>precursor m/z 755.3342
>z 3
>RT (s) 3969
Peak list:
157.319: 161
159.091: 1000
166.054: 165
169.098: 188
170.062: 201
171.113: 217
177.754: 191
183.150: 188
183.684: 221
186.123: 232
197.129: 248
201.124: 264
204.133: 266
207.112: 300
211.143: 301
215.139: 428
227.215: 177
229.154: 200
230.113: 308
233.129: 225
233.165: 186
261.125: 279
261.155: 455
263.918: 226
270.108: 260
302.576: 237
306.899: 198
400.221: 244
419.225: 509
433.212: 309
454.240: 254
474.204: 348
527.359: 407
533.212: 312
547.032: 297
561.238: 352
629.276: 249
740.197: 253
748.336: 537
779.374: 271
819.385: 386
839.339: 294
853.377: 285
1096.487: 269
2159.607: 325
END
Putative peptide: TGMQDVPTWQDWAAEESAGGK - 90%
Modified residues: none
Formula: C97H142N26O35S
Monoisotopic mass: 2262.9852 Da
Precursor mass error: -1.9 ppm
Intensity explained: 31%
Cleavages seen: 6 of 20
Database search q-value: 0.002
Neutral mass: 2262.981 Da
Order taken from the database: T1-D5, V6-W12, A14-E16, S17-A18, G20-K21
Fragment assignments:
W immonium 159.09
y8 748.34
y5 419.23
y3 261.16
y9 819.39
internal-MQDV 474.20
b5 533.21
y2 204.13
y2-H2O 186.12

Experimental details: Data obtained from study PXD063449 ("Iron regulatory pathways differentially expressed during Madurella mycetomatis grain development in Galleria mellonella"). Biological source: Madurella mycetomatis. The sample: strain: MM55; material: mycelia; treatment: iron limitation; time: 7 days; medium: iron-deplete yeast nitrogen base with glucose and glutamine, pH 6.5; extract: SDS lysate, FASP tryptic digest. Protein cleavage by trypsin. Acquisition details: instrument Q Exactive, fragmentation HCD.